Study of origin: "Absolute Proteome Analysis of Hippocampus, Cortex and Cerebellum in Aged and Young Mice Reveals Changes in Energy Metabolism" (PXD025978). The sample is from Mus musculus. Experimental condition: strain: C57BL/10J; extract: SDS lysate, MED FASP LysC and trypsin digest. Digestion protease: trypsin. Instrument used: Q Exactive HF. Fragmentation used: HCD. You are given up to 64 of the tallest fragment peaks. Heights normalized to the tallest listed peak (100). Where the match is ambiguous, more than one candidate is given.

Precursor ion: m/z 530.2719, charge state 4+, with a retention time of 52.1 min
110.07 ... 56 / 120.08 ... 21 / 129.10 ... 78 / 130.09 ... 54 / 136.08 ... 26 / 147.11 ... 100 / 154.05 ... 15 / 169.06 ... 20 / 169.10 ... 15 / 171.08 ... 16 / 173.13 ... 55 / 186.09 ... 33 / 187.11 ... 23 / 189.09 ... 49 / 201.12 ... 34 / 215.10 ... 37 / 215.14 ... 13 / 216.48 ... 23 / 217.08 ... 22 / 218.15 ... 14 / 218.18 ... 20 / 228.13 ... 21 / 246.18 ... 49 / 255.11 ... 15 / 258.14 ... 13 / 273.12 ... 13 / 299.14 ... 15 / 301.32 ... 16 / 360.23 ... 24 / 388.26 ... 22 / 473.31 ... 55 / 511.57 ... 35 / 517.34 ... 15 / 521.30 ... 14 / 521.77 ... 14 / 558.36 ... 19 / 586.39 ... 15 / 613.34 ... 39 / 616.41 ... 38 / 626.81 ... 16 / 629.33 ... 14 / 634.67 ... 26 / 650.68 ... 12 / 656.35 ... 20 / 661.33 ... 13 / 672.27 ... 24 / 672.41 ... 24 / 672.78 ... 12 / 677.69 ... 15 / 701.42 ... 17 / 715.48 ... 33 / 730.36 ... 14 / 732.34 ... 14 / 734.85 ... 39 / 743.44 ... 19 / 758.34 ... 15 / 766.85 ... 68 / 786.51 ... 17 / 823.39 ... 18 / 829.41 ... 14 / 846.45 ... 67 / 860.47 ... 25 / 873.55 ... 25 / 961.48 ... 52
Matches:
- SEM[Oxidation]ARHLREYQDLLNVK - 99%
Modifications: oxidation on M3; Mass error: -4.8 ppm; Explained intensity: 41%; Bonds covered: 8 of 16; Taxon: Mus musculus; Precursor neutral mass: 2117.058 Da; Order not fixed by the main ion series: M3-Q11
Marked peaks:
110.07 ... 56 = Imm-H / 120.08 ... 21 = ? / 129.10 ... 78 = y1-H2O / 130.09 ... 54 = y1-NH3 / 136.08 ... 26 = Imm-Y / 147.11 ... 100 = y1 / 154.05 ... 15 = ? / 169.06 ... 20 = ? / 169.10 ... 15 = ? / 171.08 ... 16 = ? / 173.13 ... 55 = ? / 186.09 ... 33 = ? / 187.11 ... 23 = ? / 189.09 ... 49 = a2 / 201.12 ... 34 = ? / 215.10 ... 37 = ? / 215.14 ... 13 = ? / 216.48 ... 23 = ? / 217.08 ... 22 = b2 / 218.15 ... 14 = ? / 218.18 ... 20 = ? / 228.13 ... 21 = ? / 246.18 ... 49 = y2 / 255.11 ... 15 = ? / 258.14 ... 13 = ? / 273.12 ... 13 = ? / 299.14 ... 15 = ? / 301.32 ... 16 = ? / 360.23 ... 24 = y3 / 388.26 ... 22 = ? / 473.31 ... 55 = y4 / 511.57 ... 35 = b12^3+ / 517.34 ... 15 = ? / 521.30 ... 14 = ? / 521.77 ... 14 = ? / 558.36 ... 19 = ? / 586.39 ... 15 = y5 / 613.34 ... 39 = ? / 616.41 ... 38 = ? / 626.81 ... 16 = ? / 629.33 ... 14 = ? / 634.67 ... 26 = y15^3+ / 650.68 ... 12 = ? / 656.35 ... 20 = ? / 661.33 ... 13 = ? / 672.27 ... 24 = ? / 672.41 ... 24 = ? / 672.78 ... 12 = ? / 677.69 ... 15 = y16^3+ / 701.42 ... 17 = y6 / 715.48 ... 33 = ? / 730.36 ... 14 = ? / 732.34 ... 14 = ? / 734.85 ... 39 = ? / 743.44 ... 19 = ? / 758.34 ... 15 = b12-NH3^2+ / 766.85 ... 68 = b12^2+ / 786.51 ... 17 = ? / 823.39 ... 18 = b13^2+ / 829.41 ... 14 = ? / 846.45 ... 67 = ? / 860.47 ... 25 = ? / 873.55 ... 25 = ? / 961.48 ... 52 = ?
Apparently also in the isolation window: VDCANGIGALK/2 at m/z 530.78, with 215.10 -> b2, 388.26 -> y4, 558.36 -> y6, 743.44 -> y8, 846.45 -> y9, 961.48 -> y10